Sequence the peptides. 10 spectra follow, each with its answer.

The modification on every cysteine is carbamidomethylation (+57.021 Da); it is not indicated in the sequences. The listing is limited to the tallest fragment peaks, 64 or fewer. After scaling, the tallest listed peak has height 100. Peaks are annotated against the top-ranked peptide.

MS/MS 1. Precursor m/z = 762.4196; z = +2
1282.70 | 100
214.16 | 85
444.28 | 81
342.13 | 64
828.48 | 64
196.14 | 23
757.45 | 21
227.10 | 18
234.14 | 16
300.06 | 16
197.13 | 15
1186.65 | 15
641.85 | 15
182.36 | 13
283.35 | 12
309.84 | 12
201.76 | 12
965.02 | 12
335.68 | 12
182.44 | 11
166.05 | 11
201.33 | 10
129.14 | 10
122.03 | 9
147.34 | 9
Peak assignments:
234.14 → y2
444.28 → y4
757.45 → y7
828.48 → y8
1282.70 → y12
641.85 → y12^2
214.16 → a2
227.10 → PE internal
342.13 → PED internal
Plausible peptides:
- QLPEDLAAIEPLSK [probable]
Chemical formula: C68H114N16O23
Intensity explained: 70%

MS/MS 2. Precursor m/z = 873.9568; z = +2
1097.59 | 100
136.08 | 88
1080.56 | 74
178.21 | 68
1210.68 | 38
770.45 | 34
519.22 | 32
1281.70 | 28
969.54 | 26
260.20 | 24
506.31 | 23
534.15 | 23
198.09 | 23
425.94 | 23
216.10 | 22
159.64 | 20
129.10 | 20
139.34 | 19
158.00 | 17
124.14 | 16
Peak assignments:
260.20 → y2
770.45 → y6
969.54 → y8
1097.59 → y9
1210.68 → y10
1281.70 → y11
129.10 → y1-H2O
1080.56 → y9-NH3
519.22 → b5-H2O
198.09 → SQ-H2O internal
216.10 → SQ internal
136.08 → imm Y
Plausible peptides:
- YSQSAIQQAAYYLLK [probable]
Chemical formula: C81H123N19O24
Intensity explained: 71%

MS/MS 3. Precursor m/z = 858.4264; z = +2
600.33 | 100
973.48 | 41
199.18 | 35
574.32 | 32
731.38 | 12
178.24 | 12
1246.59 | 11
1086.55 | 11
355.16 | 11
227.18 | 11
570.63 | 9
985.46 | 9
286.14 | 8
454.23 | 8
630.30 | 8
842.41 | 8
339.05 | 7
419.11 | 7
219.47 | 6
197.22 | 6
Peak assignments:
600.33 → y6
731.38 → y7
973.48 → y9
1086.55 → y10
1246.59 → y11
227.18 → b2
630.30 → b5
985.46 → b8
842.41 → y8-NH3
199.18 → a2
286.14 → GEV internal
355.16 → PAGE internal
454.23 → PAGEV internal
Plausible peptides:
- IIDQCLNQMPAGEVK [probable]
Chemical formula: C72H122N20O24S2
Intensity explained: 78%

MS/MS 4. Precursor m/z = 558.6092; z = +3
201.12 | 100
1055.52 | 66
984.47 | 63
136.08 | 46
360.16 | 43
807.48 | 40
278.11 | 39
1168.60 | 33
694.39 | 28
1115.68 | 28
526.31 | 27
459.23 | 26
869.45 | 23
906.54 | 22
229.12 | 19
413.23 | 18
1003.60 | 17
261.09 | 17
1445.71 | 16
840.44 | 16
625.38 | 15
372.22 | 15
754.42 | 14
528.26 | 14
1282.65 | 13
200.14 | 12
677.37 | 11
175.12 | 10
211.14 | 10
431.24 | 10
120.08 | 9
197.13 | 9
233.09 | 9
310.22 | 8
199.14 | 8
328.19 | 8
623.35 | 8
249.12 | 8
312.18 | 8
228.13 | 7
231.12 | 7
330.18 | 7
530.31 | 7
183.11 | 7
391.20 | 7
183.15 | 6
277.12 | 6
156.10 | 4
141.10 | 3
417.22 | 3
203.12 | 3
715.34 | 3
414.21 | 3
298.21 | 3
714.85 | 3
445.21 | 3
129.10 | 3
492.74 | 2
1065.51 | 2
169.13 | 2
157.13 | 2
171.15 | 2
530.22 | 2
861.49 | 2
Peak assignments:
175.12 → y1
312.18 → y2
413.23 → y3
526.31 → y4
625.38 → y5
754.42 → y6
869.45 → y7
984.47 → y8
492.74 → y8^2
1055.52 → y9
528.26 → y9^2
1168.60 → y10
1282.65 → y11
1445.71 → y12
229.12 → b2
714.85 → y12-NH3^2
201.12 → a2
200.14 → NL-CO internal
228.13 → NL internal
278.11 → YN internal
391.20 → IYN internal
136.08 → imm Y
Plausible peptides:
- DIYNLADDEVLTHR [secure]
Chemical formula: C72H112N20O26
Intensity explained: 57%

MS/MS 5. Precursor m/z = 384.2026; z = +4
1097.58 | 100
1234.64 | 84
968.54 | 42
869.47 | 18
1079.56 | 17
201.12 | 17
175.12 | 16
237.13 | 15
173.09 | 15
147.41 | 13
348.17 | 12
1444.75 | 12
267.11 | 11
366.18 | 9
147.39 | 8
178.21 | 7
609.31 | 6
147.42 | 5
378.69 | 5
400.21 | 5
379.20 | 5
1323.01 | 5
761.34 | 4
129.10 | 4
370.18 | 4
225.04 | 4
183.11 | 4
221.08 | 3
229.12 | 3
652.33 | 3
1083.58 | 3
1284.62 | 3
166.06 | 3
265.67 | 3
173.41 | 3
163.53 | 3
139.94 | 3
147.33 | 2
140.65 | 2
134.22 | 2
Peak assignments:
175.12 → y1
378.69 → y6^2
869.47 → y7
968.54 → y8
1097.58 → y9
1234.64 → y10
652.33 → y5-NH3
370.18 → y6-NH3^2
1079.56 → y9-H2O
609.31 → y10-NH3^2
1444.75 → y12-H2O
173.09 → a2
183.11 → LS-H2O internal
201.12 → LS internal
229.12 → EV internal
237.13 → VH internal
267.11 → HE internal
348.17 → EVH-H2O internal
366.18 → EVH internal
Plausible peptides:
- AEVHEVLSNSHRR [secure]
Chemical formula: C63H104N24O21
Intensity explained: 81%

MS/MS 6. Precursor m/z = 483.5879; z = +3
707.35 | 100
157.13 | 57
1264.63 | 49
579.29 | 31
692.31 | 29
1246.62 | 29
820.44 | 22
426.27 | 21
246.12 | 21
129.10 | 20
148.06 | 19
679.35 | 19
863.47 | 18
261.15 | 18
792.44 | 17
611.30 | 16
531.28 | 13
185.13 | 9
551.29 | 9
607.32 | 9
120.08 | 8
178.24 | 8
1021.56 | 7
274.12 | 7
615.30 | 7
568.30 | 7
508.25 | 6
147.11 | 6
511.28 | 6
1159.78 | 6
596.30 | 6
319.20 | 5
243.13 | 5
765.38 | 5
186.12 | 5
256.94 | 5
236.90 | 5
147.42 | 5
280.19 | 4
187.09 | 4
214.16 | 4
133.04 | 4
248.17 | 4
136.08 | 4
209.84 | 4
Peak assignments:
147.11 → y1
551.29 → y5
863.47 → y8
511.28 → y10^2
568.30 → y11^2
1264.63 → y12
185.13 → b2
129.10 → y1-H2O
186.12 → y2-H2O
1246.62 → y12-H2O
157.13 → a2
136.08 → imm Y
Plausible peptides:
- AIENGTGVRPYSGK [probable]
Chemical formula: C62H101N19O21
Intensity explained: 33%

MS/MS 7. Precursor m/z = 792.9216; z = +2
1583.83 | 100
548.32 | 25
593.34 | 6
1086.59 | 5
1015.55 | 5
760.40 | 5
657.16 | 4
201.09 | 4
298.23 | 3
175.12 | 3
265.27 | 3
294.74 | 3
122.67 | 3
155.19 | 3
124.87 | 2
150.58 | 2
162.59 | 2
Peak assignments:
175.12 → y1
548.32 → y4
760.40 → y6
1015.55 → y9
1086.59 → y10
201.09 → b2
Plausible peptides:
- EALGGAAAALPDPYLR [probable]
Chemical formula: C71H113N19O22
Intensity explained: 26%

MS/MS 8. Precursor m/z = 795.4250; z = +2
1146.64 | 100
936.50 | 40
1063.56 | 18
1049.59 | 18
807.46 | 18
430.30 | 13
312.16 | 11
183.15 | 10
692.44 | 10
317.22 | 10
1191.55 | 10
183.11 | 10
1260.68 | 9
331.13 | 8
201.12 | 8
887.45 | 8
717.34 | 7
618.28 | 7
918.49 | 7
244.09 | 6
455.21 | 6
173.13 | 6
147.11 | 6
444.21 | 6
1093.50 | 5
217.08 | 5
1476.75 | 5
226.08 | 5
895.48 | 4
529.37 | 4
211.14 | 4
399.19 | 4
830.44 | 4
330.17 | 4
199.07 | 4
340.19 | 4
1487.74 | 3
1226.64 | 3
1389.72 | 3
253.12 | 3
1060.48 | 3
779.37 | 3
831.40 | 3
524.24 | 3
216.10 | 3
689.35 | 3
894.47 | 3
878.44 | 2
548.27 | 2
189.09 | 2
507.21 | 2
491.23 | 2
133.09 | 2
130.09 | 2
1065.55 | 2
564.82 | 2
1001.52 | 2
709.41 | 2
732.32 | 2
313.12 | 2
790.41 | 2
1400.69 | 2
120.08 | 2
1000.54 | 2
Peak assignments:
147.11 → y1
317.22 → y3
430.30 → y4
529.37 → y5
692.44 → y6
807.46 → y7
936.50 → y8
1049.59 → y9
1146.64 → y10
1260.68 → y11
1389.72 → y12
1476.75 → y13
201.12 → b2
330.17 → b3
444.21 → b4
130.09 → y1-NH3
918.49 → y8-H2O
564.82 → y10-H2O^2
183.11 → b2-H2O
312.16 → b3-H2O
524.24 → b5-NH3
173.13 → a2
183.15 → PI-CO internal
189.09 → SE-CO internal
199.07 → SE-H2O internal
211.14 → PI internal
216.10 → EN-CO internal
217.08 → SE internal
226.08 → EN-H2O internal
244.09 → EN internal
313.12 → SEN-H2O internal
331.13 → SEN internal
340.19 → PIE internal
455.21 → PIED internal
507.21 → EDYV internal
618.28 → PIEDY internal
717.34 → PIEDYV internal
Plausible peptides:
- LSENPIEDYVLGIK [secure]
Chemical formula: C72H116N16O24
Intensity explained: 78%

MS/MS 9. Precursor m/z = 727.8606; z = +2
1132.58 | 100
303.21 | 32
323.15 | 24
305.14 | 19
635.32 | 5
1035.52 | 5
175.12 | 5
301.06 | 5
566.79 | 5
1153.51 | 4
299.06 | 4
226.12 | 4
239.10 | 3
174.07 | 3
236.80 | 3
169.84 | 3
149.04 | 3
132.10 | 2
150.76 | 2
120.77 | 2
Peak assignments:
175.12 → y1
303.21 → y2
1035.52 → y8
1132.58 → y9
566.79 → y9^2
635.32 → y10^2
323.15 → b3
305.14 → b3-H2O
226.12 → PQ internal
Plausible peptides:
- GQHPQEFVNDKR [probable]
Chemical formula: C62H95N21O20
Intensity explained: 85%

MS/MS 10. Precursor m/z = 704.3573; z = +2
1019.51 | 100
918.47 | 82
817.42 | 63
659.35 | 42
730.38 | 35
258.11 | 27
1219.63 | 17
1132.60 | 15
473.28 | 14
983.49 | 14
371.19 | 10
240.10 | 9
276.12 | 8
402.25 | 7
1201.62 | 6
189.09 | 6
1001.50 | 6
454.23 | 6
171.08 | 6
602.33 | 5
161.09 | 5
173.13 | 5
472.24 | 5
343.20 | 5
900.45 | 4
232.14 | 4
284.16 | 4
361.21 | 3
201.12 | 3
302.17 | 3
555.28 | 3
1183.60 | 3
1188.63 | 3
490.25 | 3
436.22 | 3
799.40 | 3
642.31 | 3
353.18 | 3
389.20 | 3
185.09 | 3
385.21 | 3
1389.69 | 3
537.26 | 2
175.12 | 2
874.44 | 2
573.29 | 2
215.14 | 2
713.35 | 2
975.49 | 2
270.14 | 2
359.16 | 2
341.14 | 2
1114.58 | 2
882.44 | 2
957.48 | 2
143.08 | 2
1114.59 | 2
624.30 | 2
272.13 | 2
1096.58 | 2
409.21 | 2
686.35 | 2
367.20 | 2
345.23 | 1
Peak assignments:
175.12 → y1
232.14 → y2
345.23 → y3
402.25 → y4
473.28 → y5
602.33 → y6
659.35 → y7
730.38 → y8
817.42 → y9
409.21 → y9^2
918.47 → y10
1019.51 → y11
1132.60 → y12
1219.63 → y13
189.09 → b2
276.12 → b3
389.20 → b4
490.25 → b5
799.40 → y9-H2O
900.45 → y10-H2O
1001.50 → y11-H2O
1114.59 → y12-H2O
1201.62 → y13-H2O
171.08 → b2-H2O
258.11 → b3-H2O
371.19 → b4-H2O
472.24 → b5-H2O
573.29 → b6-H2O
161.09 → a2
361.21 → a4
173.13 → SL-CO internal
201.12 → SL internal
215.14 → LT internal
284.16 → SLT-H2O internal
302.17 → SLT internal
Plausible peptides:
- TSSLTTSAGEAGLGR [secure]
Chemical formula: C56H98N18O24
Intensity explained: 85%

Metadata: The study's record names Spodoptera frugiperda and Trichoplusia ni. Proteolysis: trypsin. Where isotope peaks gave a fragment's charge, it was converted to its singly charged m/z.